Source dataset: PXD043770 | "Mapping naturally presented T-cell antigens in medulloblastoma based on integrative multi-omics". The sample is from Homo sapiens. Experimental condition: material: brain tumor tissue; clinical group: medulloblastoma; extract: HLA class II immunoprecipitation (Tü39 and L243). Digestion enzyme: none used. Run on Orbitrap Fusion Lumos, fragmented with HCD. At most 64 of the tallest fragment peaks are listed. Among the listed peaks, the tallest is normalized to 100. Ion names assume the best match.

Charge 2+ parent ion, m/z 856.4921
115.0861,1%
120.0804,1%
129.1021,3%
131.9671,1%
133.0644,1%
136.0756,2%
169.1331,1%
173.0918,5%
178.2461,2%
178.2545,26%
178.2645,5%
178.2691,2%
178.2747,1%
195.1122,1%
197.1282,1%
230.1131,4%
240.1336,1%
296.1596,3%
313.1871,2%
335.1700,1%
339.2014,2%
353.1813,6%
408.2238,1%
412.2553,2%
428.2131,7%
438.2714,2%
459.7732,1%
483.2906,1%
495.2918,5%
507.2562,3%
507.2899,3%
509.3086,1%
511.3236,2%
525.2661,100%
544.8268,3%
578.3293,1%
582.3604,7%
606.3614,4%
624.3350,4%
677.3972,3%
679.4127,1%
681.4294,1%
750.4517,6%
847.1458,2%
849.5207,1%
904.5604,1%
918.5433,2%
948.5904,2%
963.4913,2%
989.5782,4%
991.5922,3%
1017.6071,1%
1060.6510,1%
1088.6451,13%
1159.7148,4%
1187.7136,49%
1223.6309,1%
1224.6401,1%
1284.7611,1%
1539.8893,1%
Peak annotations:
525.2661 y6+
1187.7136 b13+
1088.6451 b12+
582.3604 b6+
428.2131 y5+
750.4517 b8+
353.1813 internal PPTG
495.2918 b11++
173.0918 y2+
989.5782 b11+
624.3350 y7+
1159.7148 a13+
230.1131 y3+
544.8268 b12++
507.2562 y6-H2O+
296.1596 internal PPT
507.2899 internal PAPAAV
511.3236 b5+
438.2714 internal PAAVV
339.2014 internal VAPA
918.5433 b10+
313.1871 internal PSK
412.2553 b4+
1539.8893 b17+
459.7732 b10++
1060.6510 a12+
240.1336 internal APA
408.2238 internal PAPAA
483.2906 internal PSKVA
197.1282 b2+
1284.7611 b14+
679.4127 b7+
169.1331 a2+
195.1122 internal PP
Call: VPSKVAPAPAAVVPPTGPG
ID confidence: 99%
Modifications: none; Calculated monoisotopic mass: 1710.9669 Da; Precursor mass error: +1.6 ppm; Backbone bonds with an ion: 13 of 18; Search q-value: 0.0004; Protein's organism: Homo sapiens; Precursor neutral mass: 1710.970 Da; Residues whose order the peaks leave open: V1-P2, S3-K4, P9-A10, P15-T16, P18-G19